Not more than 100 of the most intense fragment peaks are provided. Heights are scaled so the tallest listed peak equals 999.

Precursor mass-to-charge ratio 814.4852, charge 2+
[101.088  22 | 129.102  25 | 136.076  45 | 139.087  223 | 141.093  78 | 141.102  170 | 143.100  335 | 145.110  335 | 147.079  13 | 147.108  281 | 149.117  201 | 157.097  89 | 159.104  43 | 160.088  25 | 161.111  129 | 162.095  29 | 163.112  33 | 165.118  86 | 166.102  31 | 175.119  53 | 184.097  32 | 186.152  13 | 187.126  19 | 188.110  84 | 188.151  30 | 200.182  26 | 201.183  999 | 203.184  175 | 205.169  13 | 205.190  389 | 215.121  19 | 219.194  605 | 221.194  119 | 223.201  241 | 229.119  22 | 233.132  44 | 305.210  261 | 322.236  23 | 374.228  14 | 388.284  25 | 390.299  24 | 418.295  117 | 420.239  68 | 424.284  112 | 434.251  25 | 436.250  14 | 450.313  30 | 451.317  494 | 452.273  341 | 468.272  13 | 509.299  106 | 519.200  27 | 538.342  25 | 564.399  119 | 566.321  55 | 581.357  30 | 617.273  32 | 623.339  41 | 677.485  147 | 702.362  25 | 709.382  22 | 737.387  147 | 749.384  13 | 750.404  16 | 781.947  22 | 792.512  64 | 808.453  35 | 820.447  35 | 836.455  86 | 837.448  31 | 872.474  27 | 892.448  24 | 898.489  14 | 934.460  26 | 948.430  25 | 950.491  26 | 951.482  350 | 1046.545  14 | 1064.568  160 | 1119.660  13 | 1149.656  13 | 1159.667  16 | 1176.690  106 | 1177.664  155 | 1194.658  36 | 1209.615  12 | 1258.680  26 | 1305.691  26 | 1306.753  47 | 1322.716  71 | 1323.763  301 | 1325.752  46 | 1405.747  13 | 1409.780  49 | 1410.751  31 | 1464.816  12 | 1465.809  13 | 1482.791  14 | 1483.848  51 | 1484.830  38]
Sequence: (itraq8)-FGGGNVDLLK(itraq8) - 0.99
PTMs: an iTRAQ 8-plex tag on the N-terminus and an iTRAQ 8-plex tag on K10
Molecular formula: C60[13C]14H122N18[15N]2O20
Monoisotopic mass: 1626.9555 Da
Mass error: +0.2 ppm
Share of listed intensity explained: 30%
Measured neutral mass: 1626.956 Da
Fragment ions: 451.317 (y1), 564.399 (y2), 677.485 (y3), 792.512 (y4), 1119.660 (y8), 1176.690 (y9), 452.273 (b1), 509.299 (b2), 566.321 (b3), 623.339 (b4), 737.387 (b5), 836.455 (b6), 951.482 (b7), 1064.568 (b8), 1177.664 (b9), 1159.667 (y9-NH3), 934.460 (b7-NH3), 1046.545 (b8-H2O), 424.284 (a1), 1149.656 (a9), 305.210 (tag ion)

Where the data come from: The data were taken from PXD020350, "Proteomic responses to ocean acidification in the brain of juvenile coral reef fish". Taxon: Acanthochromis polyacanthus. Experimental condition: material: whole brain; time: juvenile, 5 weeks old; extract: protein, tryptic peptides, SCX fractionated; mixed channels: control and elevated CO2 (short-term, long-term, inter-generational) for sensitive and tolerant parental phenotypes. Digest: trypsin. The instrument used was Q Exactive HF.